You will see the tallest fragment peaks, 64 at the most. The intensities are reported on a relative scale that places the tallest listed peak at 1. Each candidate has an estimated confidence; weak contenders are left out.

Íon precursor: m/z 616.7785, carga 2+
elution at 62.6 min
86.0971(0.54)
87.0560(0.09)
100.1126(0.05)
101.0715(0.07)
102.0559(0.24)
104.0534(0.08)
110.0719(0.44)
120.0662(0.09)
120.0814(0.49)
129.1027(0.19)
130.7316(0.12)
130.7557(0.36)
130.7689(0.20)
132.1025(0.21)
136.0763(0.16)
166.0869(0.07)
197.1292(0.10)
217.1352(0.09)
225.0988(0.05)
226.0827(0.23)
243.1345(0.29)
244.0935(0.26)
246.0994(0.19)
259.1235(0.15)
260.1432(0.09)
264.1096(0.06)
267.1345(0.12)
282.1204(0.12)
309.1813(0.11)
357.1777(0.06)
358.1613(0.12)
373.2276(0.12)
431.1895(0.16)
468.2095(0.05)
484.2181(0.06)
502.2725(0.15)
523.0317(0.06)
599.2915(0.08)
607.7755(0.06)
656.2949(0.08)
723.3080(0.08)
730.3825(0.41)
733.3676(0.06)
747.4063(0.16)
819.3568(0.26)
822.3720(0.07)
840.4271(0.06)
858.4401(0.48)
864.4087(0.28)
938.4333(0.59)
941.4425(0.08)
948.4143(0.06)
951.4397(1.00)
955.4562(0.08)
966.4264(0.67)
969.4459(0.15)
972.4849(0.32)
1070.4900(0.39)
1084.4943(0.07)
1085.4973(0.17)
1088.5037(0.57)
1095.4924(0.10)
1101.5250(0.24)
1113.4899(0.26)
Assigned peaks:
  120.07 y1+ +T
  267.13 y2+ +F
  733.37 y5+ +RYF
  864.41 y6+ +M
  951.44 y7+ +S
  1088.50 y8+ +H
  282.12 b3+ +GSH
  656.29 b6+ +SMR
  819.36 b7+ +Y
  966.43 b8+ +F
  1113.49 b9+ +F
  102.06 y1-H2O+
  1070.49 y8-H2O+
  264.11 b3-H2O+
  948.41 b8-H2O+
  1095.49 b9-H2O+
  938.43 a8+
  1085.50 a9+
  607.78 prec-H2O++
  225.10 int SH
  104.05 immonium M
  110.07 immonium H
  120.08 immonium F
  136.08 immonium Y
Best match: GSHSMRYFFT
Reliability: 99%
Other contenders: -
Modifications: none; Formula: C56H77N15O15S; Calculated mass: 1231.5444 Da; Error: -1.6 ppm; Cleavages seen: 8 of 9; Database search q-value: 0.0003; Protein match: HLA class I histocompatibility antigen, A alpha chain (HLA-A, P04439); Position in protein: 25-34; Taxon: Homo sapiens
Another precursor seems to contribute: KMIEDLQNEL [z=2] - y1+ 132.10, b2+ 260.14, b3+ 373.23, b4+ 502.27, b6+ 730.38, b7+ 858.44, b8+ 972.48, b9+ 1101.53

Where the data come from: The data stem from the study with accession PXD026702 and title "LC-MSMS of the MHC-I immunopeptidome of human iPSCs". The sample under study is from Homo sapiens. The peptides were not produced by a protease digestion step. The experiment used Q Exactive HF as its mass spectrometer.